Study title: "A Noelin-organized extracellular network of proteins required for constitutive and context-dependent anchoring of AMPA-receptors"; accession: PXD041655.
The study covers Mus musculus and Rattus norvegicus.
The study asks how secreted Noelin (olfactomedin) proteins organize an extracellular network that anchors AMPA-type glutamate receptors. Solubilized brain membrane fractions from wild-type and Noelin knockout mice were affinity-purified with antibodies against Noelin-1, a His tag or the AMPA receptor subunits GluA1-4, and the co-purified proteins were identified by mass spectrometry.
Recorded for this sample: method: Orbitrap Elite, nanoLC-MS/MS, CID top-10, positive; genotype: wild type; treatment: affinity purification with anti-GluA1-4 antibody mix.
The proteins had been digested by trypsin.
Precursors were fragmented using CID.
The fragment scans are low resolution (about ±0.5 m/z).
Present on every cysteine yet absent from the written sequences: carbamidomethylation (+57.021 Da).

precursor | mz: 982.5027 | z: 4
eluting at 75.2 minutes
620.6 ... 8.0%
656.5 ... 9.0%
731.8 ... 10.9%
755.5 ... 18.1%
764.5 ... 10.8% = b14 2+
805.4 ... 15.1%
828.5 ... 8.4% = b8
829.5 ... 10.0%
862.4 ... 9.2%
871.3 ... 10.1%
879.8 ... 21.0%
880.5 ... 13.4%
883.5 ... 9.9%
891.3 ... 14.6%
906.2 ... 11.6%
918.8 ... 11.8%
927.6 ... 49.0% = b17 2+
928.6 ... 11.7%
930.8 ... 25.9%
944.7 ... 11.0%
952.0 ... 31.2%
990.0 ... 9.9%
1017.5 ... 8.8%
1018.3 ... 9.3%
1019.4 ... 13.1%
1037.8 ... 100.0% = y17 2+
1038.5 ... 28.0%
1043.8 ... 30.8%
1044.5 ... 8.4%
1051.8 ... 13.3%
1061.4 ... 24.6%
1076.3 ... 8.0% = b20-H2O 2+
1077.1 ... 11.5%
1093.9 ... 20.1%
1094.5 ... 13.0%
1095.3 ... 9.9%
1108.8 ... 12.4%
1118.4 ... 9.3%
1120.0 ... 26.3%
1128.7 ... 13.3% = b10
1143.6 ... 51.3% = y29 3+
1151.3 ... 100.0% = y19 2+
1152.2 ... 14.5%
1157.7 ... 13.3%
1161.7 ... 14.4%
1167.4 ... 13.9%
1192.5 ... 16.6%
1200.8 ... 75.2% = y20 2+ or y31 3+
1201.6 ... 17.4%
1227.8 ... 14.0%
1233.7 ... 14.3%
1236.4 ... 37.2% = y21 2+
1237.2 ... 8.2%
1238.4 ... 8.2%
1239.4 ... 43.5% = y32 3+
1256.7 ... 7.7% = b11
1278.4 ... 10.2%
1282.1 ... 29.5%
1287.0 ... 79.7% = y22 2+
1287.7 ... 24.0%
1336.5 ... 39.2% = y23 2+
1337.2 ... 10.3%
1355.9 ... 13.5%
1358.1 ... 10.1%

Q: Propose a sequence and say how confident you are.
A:
  VLDTAAEKNWQVTAVNILTTTEEGYRMLFQDLEK: confident, 99%

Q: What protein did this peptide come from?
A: Glutamate receptor 1 (Gria1, P23818, Mus musculus), residues 161 to 194 (not unique: other genes encoding it, 1).